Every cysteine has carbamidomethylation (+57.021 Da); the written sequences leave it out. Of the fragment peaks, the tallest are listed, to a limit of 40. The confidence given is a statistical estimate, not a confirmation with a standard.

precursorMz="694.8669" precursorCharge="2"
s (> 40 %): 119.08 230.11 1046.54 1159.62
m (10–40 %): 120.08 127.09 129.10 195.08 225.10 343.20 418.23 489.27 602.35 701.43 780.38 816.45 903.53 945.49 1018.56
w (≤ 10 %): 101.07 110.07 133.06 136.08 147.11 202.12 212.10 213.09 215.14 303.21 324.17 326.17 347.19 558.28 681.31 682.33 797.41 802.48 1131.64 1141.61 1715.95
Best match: TQLTEDVIAAAEK (99%)
Mods: none; Theoretical neutral mass: 1387.7195 Da; Precursor error: -0.2 ppm; Explained intensity: 63%; Bonds covered: 9 of 12; Precursor neutral mass: 1387.719 Da; Residues whose order the peaks leave open: T1-Q2, D6-V7, A11-E12
What each peak is: 101.07 is imm(Q); 129.10 is y1-H2O; 147.11 is y1; 202.12 is a2; 212.10 is b2-H2O; 213.09 is b2-NH3; 215.14 is int LT; 230.11 is b2; 326.17 is b3-NH3; 343.20 is b3; 347.19 is y3; 418.23 is y4; 489.27 is y5; 602.35 is y6; 816.45 is y8; 945.49 is y9; 1046.54 is y10; 1141.61 is y11-H2O; 1159.62 is y11

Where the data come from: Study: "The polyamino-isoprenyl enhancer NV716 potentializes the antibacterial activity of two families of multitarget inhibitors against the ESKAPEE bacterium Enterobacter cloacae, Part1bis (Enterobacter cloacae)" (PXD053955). The sample analysed here came from Enterobacter cloacae. Sample conditions: strain: ATCC 23355; material: cell lysate; extract: streptavidin enrichment of click-labelled proteins. Proteins were subjected to digestion with trypsin. Analysis was carried out on Q Exactive Plus. Multiply charged fragments may be listed at their singly charged m/z, since the data were charge-deconvoluted.